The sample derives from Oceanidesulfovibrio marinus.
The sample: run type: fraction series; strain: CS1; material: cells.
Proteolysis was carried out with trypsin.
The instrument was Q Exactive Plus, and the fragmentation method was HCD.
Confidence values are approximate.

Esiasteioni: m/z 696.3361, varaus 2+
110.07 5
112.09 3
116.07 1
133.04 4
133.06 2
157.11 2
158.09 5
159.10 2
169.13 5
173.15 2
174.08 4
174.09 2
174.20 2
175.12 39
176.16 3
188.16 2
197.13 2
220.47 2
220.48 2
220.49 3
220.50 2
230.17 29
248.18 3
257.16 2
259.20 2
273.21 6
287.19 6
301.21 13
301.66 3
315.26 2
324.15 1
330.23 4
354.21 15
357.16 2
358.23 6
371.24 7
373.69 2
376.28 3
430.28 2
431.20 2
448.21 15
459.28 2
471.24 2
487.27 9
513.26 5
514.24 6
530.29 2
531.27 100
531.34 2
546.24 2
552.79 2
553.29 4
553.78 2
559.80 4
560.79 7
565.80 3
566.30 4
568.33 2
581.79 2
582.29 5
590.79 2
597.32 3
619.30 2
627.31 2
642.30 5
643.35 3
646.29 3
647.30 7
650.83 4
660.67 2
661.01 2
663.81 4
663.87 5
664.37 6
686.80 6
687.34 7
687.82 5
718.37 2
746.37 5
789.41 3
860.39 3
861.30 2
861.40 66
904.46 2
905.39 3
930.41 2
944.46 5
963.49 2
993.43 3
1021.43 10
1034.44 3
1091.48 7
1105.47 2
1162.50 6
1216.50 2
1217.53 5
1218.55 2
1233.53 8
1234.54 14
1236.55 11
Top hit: (+229.16)-GAEC(+57.02)VDC(+57.02)PVR
Assignment confidence: 99%
Other contenders: none
Modified residues: a TMT 6/10/11-plex tag on the N-terminus, carbamidomethylation on C4 and carbamidomethylation on C7
Formula: C53[13C]4H95N16[15N]O19S2
Calculated mass: 1390.6536 Da
Bond coverage: 8 of 9
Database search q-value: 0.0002
Neutral mass: 1390.658 Da
Order not shown by the fragments: P8-V9
Annotated peaks:
m/z 112.09: imm. R-17
m/z 133.04: imm. C(cam)
m/z 157.11: y(1)-18
m/z 158.09: y(1)-17
m/z 169.13: internal PV-28
m/z 175.12: y(1)
m/z 197.13: internal PV
m/z 230.17: cleaved tag
m/z 257.16: y(2)-17
m/z 259.20: a(1)
m/z 287.19: b(1)
m/z 330.23: a(2)
m/z 354.21: y(3)-17
m/z 357.16: internal C(+57.02)PV
m/z 358.23: b(2)
m/z 371.24: y(3)
m/z 459.28: a(3)
m/z 487.27: b(3)
m/z 513.26: y(4)-18
m/z 514.24: y(4)-17
m/z 531.27: y(4)
m/z 619.30: a(4)
m/z 646.29: y(5)
m/z 647.30: b(4)
m/z 687.82: precursor-17(2+)
m/z 718.37: a(5)
m/z 746.37: b(5)
m/z 861.40: b(6)
m/z 905.39: y(7)
m/z 993.43: a(7)
m/z 1021.43: b(7)
m/z 1034.44: y(8)
m/z 1105.47: y(9)